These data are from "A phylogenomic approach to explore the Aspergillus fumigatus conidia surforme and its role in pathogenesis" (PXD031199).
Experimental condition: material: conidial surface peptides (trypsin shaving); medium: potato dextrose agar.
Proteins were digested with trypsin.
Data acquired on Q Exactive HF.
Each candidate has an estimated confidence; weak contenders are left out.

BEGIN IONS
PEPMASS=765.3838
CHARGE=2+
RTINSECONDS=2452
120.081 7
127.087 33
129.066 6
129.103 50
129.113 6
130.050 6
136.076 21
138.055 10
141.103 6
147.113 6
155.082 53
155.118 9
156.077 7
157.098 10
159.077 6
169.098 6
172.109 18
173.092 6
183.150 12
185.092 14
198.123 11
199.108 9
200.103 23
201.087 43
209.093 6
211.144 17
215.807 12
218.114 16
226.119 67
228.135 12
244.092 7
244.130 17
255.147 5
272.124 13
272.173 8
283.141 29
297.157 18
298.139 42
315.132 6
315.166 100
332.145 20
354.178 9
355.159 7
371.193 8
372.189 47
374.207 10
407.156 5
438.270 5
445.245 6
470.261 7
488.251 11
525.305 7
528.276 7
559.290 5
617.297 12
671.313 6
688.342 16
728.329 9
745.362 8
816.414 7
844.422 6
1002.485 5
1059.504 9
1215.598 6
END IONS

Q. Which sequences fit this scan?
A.
#1 DKAPLYNEAGVGPQA, 99%

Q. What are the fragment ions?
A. 127.09 GP-CO internal | 129.07 AG internal | 129.10 GV-CO internal | 136.08 Y immonium | 141.10 AP-CO internal | 155.08 GP internal | 157.10 GV internal | 169.10 AP internal | 183.15 PL-CO internal | 200.10 y2-H2O | 201.09 y2-NH3 | 211.14 PL internal | 218.11 y2 | 226.12 b2-H2O | 228.14 AGV internal | 244.09 NE internal | 244.13 b2 | 283.14 GPQ internal | 297.16 b3-H2O | 298.14 b3-NH3 | 315.13 NEA internal | 315.17 b3 | 354.18 y4-H2O | 355.16 y4-NH3 | 372.19 y4 | 374.21 PLY internal | 407.16 YNE internal | 445.25 APLY internal | 488.25 PLYN internal | 525.31 b5 | 528.28 y6 | 617.30 PLYNE internal | 1002.49 b9 | 1059.50 b10 | 1215.60 b12